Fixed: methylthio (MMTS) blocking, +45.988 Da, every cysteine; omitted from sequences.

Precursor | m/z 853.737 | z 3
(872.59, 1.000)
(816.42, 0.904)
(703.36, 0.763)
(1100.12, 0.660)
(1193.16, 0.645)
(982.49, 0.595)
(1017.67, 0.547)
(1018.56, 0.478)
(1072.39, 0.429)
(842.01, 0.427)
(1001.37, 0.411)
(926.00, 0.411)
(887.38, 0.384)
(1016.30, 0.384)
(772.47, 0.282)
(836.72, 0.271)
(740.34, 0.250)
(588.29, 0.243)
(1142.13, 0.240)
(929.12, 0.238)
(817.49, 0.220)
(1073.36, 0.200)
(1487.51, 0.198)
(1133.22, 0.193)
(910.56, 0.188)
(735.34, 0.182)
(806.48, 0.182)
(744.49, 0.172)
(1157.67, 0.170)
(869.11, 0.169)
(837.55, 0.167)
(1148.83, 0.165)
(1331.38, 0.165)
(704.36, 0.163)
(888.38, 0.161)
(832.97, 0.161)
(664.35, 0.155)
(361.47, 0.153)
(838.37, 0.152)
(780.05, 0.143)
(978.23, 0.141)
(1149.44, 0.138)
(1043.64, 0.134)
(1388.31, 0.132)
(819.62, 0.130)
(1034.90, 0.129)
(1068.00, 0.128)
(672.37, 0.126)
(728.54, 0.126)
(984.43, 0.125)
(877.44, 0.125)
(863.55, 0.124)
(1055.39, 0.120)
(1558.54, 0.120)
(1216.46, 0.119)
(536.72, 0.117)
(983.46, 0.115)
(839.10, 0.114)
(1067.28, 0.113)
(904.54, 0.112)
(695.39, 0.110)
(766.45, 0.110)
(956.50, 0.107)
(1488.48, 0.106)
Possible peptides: {"IYNDSFFESLDGVANALDNIDAR": "99%"}
Modifications: none | Molecular formula: C112H167N29O40 | Backbone bonds with an ion: 14 of 22 | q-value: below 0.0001 | Order not fixed by the main ion series: I1-Y2, N3-F6, F7-E8, S9-L10, G12-V13, N15-A16
Assignments:
y10(2+): 536.72
y5: 588.29
y13(2+): 672.37
y6: 703.36
y6+i: 704.36
b13-H2O(2+): 735.34
b6: 740.34
b13(2+): 744.49
y15(2+): 772.47
b14(2+): 780.05
y7: 816.42
y7+i: 817.49
y16(2+) or b15(2+): 836.72
b16-H2O(2+): 863.55
b16(2+): 872.59
y8 or b7: 887.38
y17(2+): 910.56
b17(2+): 929.12
y9-NH3 or y18(2+): 984.43
y9: 1001.37
b8: 1016.30
b19(2+): 1043.64
y10-NH3: 1055.39
y10: 1072.39
y10+i: 1073.36
b20(2+): 1100.12
y21(2+): 1142.13
b21(2+): 1157.67
b22(2+): 1193.16
b10: 1216.46
b11: 1331.38
b13: 1487.51
b13+i: 1488.48
b14: 1558.54

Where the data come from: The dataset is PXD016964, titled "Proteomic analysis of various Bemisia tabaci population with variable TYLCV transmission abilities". The sample was obtained from Bemisia tabaci. Conditions of this sample: material: whole adult insects; medium: cotton seedlings. Protease for the digest: trypsin. Acquisition instrument: LTQ Orbitrap Velos. Fragment m/z values are accurate only to about 0.5.